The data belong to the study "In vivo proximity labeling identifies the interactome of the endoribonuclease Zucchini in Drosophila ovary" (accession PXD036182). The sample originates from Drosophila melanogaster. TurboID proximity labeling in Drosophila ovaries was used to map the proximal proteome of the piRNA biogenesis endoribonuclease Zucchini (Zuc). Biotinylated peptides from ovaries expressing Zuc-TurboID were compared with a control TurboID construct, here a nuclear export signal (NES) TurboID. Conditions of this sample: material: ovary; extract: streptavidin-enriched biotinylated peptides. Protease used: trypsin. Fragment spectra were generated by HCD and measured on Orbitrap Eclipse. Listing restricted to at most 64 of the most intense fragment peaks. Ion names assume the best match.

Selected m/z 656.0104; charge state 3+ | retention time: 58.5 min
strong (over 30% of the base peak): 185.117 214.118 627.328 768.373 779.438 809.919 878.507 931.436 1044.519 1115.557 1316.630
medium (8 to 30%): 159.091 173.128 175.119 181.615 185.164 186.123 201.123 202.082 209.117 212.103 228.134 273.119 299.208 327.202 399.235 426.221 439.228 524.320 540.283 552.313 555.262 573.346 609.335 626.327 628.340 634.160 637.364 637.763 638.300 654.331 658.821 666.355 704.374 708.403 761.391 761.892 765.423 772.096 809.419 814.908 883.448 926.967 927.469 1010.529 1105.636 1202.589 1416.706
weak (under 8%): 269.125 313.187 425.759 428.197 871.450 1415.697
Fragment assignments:
175.119,y1 +R
626.327,y9^2
704.374,y11^2 +GV
761.391,y12^2 +N
809.919,y13^2 +P
540.283,y13^3
883.448,y14^2 +F
926.967,y15^2 +S
201.123,b2 +LS
173.128,a2
159.091,imm. W
761.892,y12^2+i
927.469,y15^2+i
Plausible peptides:
1) LSFPNGVYWELLSERR [90%]
Formula: C91H136N24O25
Calculated mass: 1965.0108 Da
Mass error: -0.7 ppm
Intensity explained: 24%
Protein: LD30155p (lost, Q9VN21)
Position in protein: 242-257
Protein's organism: Drosophila melanogaster
Neutral mass: 1965.009 Da
Order taken from the database: G6-V7, Y8-R15